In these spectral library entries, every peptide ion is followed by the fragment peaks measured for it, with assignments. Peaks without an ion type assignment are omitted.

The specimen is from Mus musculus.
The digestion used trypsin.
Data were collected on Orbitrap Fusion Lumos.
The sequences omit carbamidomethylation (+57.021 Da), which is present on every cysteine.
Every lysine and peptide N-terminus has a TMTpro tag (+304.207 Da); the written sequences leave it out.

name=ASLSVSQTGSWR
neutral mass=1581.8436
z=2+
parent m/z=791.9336
#1 158.093 / 25 [y(1)-NH3]
#2 159.093 / 59 [imm W]
#3 175.120 / 100 [y(1)]
#4 305.218 / 67 [tag ion]
#5 348.255 / 39 [a(1)]
#6 376.255 / 90 [b(1)]
#7 548.374 / 27 [a(3)]
#8 576.375 / 26 [b(3)]
#9 606.304 / 36 [y(5)]
#10 663.403 / 61 [b(4)]
#11 734.355 / 27 [y(6)]
#12 762.480 / 31 [b(5)]
#13 821.392 / 49 [y(7)]
#14 1007.506 / 27 [y(9)]
#15 1207.623 / 58 [y(11)]
#16 1408.768 / 35 [b(11)]
//
Probability: 0.99